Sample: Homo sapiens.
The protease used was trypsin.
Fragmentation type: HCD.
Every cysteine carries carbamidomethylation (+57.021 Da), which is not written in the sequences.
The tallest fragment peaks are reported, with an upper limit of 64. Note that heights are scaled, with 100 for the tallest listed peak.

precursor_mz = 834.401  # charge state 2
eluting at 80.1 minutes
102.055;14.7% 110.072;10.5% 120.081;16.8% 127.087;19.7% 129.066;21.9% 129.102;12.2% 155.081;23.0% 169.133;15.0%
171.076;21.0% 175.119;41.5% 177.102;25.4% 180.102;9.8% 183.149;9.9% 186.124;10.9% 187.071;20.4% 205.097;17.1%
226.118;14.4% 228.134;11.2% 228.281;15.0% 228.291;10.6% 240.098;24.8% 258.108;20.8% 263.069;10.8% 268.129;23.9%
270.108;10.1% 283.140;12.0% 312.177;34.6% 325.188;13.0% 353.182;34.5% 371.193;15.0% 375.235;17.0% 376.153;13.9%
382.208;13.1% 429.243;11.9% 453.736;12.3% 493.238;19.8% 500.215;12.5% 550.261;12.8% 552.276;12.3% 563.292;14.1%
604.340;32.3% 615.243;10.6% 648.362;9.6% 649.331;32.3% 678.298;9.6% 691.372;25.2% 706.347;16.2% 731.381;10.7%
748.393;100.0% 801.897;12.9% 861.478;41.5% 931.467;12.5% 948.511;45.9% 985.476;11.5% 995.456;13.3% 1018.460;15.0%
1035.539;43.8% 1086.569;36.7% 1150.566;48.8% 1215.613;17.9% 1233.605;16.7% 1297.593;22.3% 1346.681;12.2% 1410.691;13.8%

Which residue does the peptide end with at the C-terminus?
R (arginine).

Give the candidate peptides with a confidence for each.
EQLM(ox)N(deam)SSLGSGTASLR (99%)

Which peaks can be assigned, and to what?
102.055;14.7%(a1) 110.072;10.5%(unknown) 120.081;16.8%(unknown) 127.087;19.7%(unknown) 129.066;21.9%(unknown) 129.102;12.2%(unknown) 155.081;23.0%(unknown) 169.133;15.0%(unknown)
171.076;21.0%(unknown) 175.119;41.5%(y1) 177.102;25.4%(unknown) 180.102;9.8%(unknown) 183.149;9.9%(unknown) 186.124;10.9%(unknown) 187.071;20.4%(unknown) 205.097;17.1%(unknown)
226.118;14.4%(unknown) 228.134;11.2%(unknown) 228.281;15.0%(unknown) 228.291;10.6%(unknown) 240.098;24.8%(b2-H2O) 258.108;20.8%(b2) 263.069;10.8%(int(M(ox)N(deam))) 268.129;23.9%(unknown)
270.108;10.1%(unknown) 283.140;12.0%(unknown) 312.177;34.6%(unknown) 325.188;13.0%(unknown) 353.182;34.5%(b3-H2O) 371.193;15.0%(b3) 375.235;17.0%(y3) 376.153;13.9%(int(LM(ox)N(deam)))
382.208;13.1%(unknown) 429.243;11.9%(y4-NH3) 453.736;12.3%(unknown) 493.238;19.8%(unknown) 500.215;12.5%(b4-H2O) 550.261;12.8%(unknown) 552.276;12.3%(unknown) 563.292;14.1%(unknown)
604.340;32.3%(y6) 615.243;10.6%(b5-H2O) 648.362;9.6%(unknown) 649.331;32.3%(unknown) 678.298;9.6%(unknown) 691.372;25.2%(y7) 706.347;16.2%(unknown) 731.381;10.7%(unknown)
748.393;100.0%(y8) 801.897;12.9%(unknown) 861.478;41.5%(y9) 931.467;12.5%(unknown) 948.511;45.9%(y10) 985.476;11.5%(unknown) 995.456;13.3%(unknown) 1018.460;15.0%(unknown)
1035.539;43.8%(y11) 1086.569;36.7%(unknown) 1150.566;48.8%(y12) 1215.613;17.9%(unknown) 1233.605;16.7%(y13-CH4SO) 1297.593;22.3%(y13) 1346.681;12.2%(y14-CH4SO) 1410.691;13.8%(y14)

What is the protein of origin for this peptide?
Disks large homolog 4 (DLG4, P78352), residues 409 to 424.

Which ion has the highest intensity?
Ion: y8. m/z: 748.393. Corresponds to the last 8 residues (GSGTASLR), charge 1+.